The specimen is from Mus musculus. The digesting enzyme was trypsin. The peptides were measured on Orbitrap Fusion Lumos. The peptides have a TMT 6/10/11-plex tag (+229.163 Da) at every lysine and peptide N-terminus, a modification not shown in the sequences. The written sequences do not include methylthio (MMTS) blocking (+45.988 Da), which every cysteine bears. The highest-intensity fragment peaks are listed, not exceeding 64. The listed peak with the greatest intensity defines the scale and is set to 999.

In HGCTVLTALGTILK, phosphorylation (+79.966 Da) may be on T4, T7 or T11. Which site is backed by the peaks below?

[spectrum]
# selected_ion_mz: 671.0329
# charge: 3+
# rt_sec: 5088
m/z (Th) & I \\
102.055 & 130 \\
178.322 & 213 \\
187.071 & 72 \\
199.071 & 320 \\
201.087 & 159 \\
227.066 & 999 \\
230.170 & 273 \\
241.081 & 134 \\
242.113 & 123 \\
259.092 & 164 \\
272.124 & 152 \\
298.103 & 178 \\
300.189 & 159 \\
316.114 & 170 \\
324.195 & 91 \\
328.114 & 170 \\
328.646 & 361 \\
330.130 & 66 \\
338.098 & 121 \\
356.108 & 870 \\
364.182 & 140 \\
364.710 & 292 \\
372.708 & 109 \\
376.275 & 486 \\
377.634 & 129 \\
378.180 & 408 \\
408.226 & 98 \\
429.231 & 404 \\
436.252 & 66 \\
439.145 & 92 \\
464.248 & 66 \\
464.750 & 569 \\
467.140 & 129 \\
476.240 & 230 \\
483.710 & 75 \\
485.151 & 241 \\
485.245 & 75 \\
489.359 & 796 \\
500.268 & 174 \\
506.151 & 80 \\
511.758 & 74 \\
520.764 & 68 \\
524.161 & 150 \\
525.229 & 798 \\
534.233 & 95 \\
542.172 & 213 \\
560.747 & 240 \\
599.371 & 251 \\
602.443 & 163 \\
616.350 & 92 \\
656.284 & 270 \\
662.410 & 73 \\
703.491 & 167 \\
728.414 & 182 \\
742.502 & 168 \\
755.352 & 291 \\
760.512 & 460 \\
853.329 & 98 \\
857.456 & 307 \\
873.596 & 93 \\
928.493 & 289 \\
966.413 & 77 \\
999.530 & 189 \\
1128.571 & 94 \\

For b4++ at 377.634, b5+ at 853.329 and b6+ at 966.413, T4 gives a match and placement on T7 gives none. b4++ at 377.634, y4+ at 703.491 and y5+ at 760.512: consistent with T4, not with T11. The modification is on T4: HGCT(+79.97)VLTALGTILK.

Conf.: high, 99%
Fragment ions: 230.170 [tag ion], 328.646 [b4-H3PO4++], 376.275 [y1+], 377.634 [b4++], 378.180 [b5-H3PO4++], 483.710 [b6++], 485.245 [b7-H3PO4++], 489.359 [y2+], 520.764 [b8-H3PO4++], 525.229 [b7-H2O++], 534.233 [b7++], 560.747 [b8-H2O++], 602.443 [y3+], 656.284 [b4-H3PO4+], 703.491 [y4+], 742.502 [y5-H2O+], 755.352 [b5-H3PO4+], 760.512 [y5+], 853.329 [b5+], 873.596 [y6+], 966.413 [b6+]